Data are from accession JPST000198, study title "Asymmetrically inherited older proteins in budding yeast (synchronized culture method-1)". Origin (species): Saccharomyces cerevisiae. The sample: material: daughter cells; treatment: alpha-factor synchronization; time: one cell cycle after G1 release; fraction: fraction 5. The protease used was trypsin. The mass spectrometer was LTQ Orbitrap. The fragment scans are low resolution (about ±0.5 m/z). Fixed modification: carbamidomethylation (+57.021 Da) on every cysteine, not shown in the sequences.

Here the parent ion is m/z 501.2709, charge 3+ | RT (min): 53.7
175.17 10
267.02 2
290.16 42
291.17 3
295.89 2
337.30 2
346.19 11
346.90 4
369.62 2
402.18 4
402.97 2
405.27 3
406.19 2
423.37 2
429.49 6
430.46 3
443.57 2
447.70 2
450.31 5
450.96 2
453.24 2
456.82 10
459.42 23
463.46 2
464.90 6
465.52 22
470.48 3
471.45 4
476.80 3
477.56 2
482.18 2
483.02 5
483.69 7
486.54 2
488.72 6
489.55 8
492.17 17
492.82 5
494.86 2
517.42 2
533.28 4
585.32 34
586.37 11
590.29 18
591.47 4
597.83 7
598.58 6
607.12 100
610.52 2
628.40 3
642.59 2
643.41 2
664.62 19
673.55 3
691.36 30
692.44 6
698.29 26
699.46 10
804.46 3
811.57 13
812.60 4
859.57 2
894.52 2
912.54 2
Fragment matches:
175.17,y1
290.16,y2
405.27,y3
533.28,y4
590.29,y5
691.36,y6
346.19,y6++
804.46,y7
459.42,y8++
673.55,y12++
585.32,b5
698.29,b6
811.57,b7
912.54,b8
456.82,b8++
607.12,b11++
453.24,b4-NH3
664.62,b12++ or y12-H2O++
586.37,b5 isotope
591.47,y5 isotope
692.44,y6 isotope
699.46,b6 isotope
812.60,b7 isotope
Peptide call: REAIDIITGKDDR
Posterior probability: 99%
Other contenders: none in contention
Molecular formula: C62H108N20O23; Intensity explained: 70%; Bond coverage: 9 of 12; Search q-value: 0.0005; Source protein: Phospho-2-dehydro-3-deoxyheptonate aldolase, tyrosine-inhibited (ARO4, P32449); Position in protein: 56-68; Organism: Saccharomyces cerevisiae; Measured neutral mass: 1500.791 Da